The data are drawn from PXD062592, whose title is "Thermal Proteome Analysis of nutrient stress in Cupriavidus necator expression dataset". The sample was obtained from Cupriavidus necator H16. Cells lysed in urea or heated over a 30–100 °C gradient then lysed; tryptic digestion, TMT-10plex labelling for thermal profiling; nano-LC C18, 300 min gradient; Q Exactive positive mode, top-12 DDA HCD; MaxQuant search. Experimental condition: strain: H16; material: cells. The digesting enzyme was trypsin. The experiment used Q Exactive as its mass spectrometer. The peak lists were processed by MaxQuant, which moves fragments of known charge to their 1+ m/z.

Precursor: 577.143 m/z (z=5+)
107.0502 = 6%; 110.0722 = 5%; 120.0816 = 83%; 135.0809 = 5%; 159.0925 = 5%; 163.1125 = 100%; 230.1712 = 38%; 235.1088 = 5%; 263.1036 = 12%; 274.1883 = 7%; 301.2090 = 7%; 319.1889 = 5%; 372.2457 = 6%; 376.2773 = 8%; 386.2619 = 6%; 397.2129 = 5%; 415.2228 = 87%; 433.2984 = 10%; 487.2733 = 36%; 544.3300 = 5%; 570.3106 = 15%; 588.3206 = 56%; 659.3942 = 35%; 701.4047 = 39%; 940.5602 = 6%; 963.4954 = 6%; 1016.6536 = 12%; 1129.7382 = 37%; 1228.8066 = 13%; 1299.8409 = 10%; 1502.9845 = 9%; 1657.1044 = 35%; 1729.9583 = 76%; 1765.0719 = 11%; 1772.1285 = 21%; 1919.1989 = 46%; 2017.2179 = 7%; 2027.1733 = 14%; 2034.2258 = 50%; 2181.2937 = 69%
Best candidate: [+229.1629]-AADTLFDFDK[+229.1629]AVLK[+229.1629]PEGK[+229.1629]
Match confidence: near certain, 99%
Close rivals: none
Modifications: a TMT 6/10/11-plex tag on the N-terminus, a TMT 6/10/11-plex tag on K10, a TMT 6/10/11-plex tag on K14 and a TMT 6/10/11-plex tag on K18
Elemental formula: C122[13C]16H221N25[15N]4O36
Matched intensity: 65%
Cleavages seen: 16 of 17
Source protein: OmpA family protein (H16_A0788, Q0KDI6)
Observed mass: 2880.679 Da
Order not fixed by the main ion series: P15-E16
Peak assignments:
120.08	imm(F)
230.17	whole tag
235.11	int FD-CO
263.10	int FD
301.21	b1
372.25	b2
376.28	y1
433.30	y2
487.27	b3
544.33	y3-H2O
570.31	b4-H2O
588.32	b4
659.39	y4
701.40	b5
963.50	b7
1016.65	y5
1129.74	y6
1228.81	y7
1299.84	y8
1657.10	y9
1772.13	y10
1919.20	y11
2034.23	y12
2181.29	y13